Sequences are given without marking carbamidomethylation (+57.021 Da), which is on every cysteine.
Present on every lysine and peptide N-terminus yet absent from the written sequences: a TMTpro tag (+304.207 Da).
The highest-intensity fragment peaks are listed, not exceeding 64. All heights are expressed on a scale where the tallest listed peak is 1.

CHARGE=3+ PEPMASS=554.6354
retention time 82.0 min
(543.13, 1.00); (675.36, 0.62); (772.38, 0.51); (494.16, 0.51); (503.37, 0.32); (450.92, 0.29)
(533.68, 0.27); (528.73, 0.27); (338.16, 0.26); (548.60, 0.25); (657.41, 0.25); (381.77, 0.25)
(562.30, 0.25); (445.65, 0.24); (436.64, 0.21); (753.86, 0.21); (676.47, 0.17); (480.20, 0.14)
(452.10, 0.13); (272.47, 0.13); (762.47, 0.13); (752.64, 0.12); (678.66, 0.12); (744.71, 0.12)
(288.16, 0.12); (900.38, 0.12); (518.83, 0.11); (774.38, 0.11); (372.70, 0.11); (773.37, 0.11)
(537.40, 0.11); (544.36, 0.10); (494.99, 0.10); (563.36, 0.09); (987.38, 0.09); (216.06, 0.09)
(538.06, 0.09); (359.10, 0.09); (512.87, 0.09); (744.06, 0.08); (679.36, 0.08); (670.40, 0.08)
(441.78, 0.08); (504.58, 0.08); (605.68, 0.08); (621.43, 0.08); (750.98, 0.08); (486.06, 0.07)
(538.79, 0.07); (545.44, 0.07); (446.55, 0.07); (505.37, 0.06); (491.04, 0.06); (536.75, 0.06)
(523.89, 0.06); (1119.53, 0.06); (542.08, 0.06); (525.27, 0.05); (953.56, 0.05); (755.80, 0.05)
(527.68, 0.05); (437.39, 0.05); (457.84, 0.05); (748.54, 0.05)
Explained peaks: no ion series assigned
Possible peptides: no confident match

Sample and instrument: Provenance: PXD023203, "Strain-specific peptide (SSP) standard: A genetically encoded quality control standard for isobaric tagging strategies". The material is from Mus musculus. A TMTpro 16-plex reference sample built from liver proteomes of eight genetically divergent mouse strains serves as a standard to measure reporter-ion interference, using peptides carrying strain-specific missense variants. The same mixed standard was injected in triplicate with three acquisition methods (high-resolution MS2, SPS-MS3, real-time-search MS3), each with and without FAIMS ion mobility. Proteins were proteolysed with trypsin. Tandem mass spectra were obtained on Orbitrap Eclipse by means of CID fragmentation. MS2 resolution: low (0.5 m/z tolerance).